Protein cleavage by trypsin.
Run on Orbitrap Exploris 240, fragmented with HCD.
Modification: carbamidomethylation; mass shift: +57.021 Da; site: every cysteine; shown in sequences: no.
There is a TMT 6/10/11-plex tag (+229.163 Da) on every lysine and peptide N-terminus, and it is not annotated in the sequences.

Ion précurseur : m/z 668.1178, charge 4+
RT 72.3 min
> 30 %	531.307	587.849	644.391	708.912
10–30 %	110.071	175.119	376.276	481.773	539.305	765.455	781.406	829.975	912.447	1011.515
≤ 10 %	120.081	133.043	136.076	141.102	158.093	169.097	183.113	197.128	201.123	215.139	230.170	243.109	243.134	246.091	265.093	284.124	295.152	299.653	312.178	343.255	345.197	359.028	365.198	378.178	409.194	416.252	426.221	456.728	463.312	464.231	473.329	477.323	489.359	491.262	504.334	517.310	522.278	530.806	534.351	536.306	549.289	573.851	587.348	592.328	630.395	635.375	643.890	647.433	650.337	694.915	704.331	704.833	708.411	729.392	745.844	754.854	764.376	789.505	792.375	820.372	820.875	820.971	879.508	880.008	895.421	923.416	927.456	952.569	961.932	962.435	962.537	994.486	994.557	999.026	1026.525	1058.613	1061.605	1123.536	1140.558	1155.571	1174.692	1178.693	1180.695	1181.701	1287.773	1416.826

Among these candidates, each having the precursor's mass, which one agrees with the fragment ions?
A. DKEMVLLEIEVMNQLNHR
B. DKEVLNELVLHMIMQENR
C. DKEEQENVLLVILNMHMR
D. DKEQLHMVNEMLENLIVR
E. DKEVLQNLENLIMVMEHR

Chosen: A (DKEMVLLEIEVMNQLNHR). Count of matched b and y ions: 24 for A, 3 for B, 3 for C, 3 for D and 4 for E.

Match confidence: 99%
Annotation: 110.071 imm H, 158.093 y1-NH3, 175.119 y1, 215.139 int(LE-CO), 230.170 intact tag, 243.109 int(NQ), 243.134 int(LE), 246.091 int(MN), 295.152 y2-NH3, 312.178 y2, 345.197 b1, 409.194 y3-NH3, 416.252 b3 2+, 426.221 y3, 456.728 y7 2+, 481.773 b4 2+, 522.278 y4-NH3, 531.307 b5 2+, 539.305 y4, 587.849 b6 2+, 644.391 b7 2+, 650.337 y5-NH3, 708.912 b8 2+, 764.376 y6-NH3, 765.455 b9 2+, 781.406 y6, 820.971 b10-H2O 2+, 829.975 b10 2+, 879.508 b11 2+, 880.008 b11 2+ iso1, 895.421 y7-NH3, 912.447 y7, 962.537 b4, 994.486 y8-NH3, 1011.515 y8, 1061.605 b5, 1123.536 y9-NH3, 1140.558 y9, 1174.692 b6, 1287.773 b7, 1416.826 b8